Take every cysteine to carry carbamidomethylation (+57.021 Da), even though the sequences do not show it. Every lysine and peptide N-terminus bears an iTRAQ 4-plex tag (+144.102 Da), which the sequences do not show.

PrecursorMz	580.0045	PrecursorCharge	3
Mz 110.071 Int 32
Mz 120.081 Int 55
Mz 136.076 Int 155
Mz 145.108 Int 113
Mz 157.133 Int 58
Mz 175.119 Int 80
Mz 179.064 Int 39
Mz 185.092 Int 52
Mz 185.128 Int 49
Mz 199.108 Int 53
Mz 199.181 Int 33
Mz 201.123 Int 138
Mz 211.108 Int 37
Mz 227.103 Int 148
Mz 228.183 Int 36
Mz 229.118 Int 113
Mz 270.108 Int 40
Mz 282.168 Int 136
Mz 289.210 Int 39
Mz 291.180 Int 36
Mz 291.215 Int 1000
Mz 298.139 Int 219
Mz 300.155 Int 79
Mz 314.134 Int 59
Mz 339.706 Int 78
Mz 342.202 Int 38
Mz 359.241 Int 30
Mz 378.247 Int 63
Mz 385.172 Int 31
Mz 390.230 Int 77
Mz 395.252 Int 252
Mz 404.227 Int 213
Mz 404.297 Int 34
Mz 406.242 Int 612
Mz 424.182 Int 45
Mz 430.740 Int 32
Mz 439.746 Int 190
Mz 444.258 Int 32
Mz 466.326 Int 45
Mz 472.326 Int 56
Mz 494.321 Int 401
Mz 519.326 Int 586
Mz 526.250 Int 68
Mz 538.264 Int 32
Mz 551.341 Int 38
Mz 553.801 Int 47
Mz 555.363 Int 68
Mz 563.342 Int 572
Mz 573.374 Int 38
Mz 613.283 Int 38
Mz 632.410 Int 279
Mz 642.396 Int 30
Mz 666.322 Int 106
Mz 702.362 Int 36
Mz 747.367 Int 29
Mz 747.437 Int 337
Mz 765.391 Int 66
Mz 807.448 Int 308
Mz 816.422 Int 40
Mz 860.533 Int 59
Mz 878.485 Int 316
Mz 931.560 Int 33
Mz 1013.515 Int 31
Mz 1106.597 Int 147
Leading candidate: HLVSPEALDLLDK
Certainty: 0.99
Alternative assignments: none close
Calculated monoisotopic mass: 1736.9916 Da; Backbone bonds with an ion: 12 of 12; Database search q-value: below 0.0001; Precursor neutral mass: 1736.992 Da; Order not shown by the fragments: none
Identified fragments:
m/z 110.071: imm H
m/z 145.108: whole tag
m/z 157.133: AL-CO internal
m/z 185.092: SP internal
m/z 185.128: AL internal
m/z 199.108: PE-CO internal
m/z 201.123: LD-CO internal
m/z 227.103: PE internal
m/z 229.118: LD internal
m/z 282.168: b1
m/z 291.180: b4++
m/z 291.215: y1
m/z 298.139: PEA internal
m/z 300.155: ALD internal
m/z 314.134: SPE internal
m/z 339.706: b5++
m/z 342.202: LDL internal
m/z 385.172: SPEA internal
m/z 395.252: b2
m/z 404.227: b6++
m/z 406.242: y2
m/z 430.740: b7-H2O++
m/z 439.746: b7++
m/z 466.326: a3
m/z 494.321: b3
m/z 519.326: y3
m/z 526.250: PEALD internal
m/z 553.801: b9++
m/z 563.342: b4-H2O
m/z 632.410: y4
m/z 747.437: y5
m/z 807.448: b6
m/z 878.485: b7
m/z 931.560: y7
m/z 1106.597: b9

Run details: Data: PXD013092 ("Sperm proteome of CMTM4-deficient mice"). Sample from Mus musculus. Recorded for this sample: material: sperm; itraq mix: Cmtm4 knockout and wild type. Enzymatic digestion was performed using trypsin. Data were collected on Q Exactive.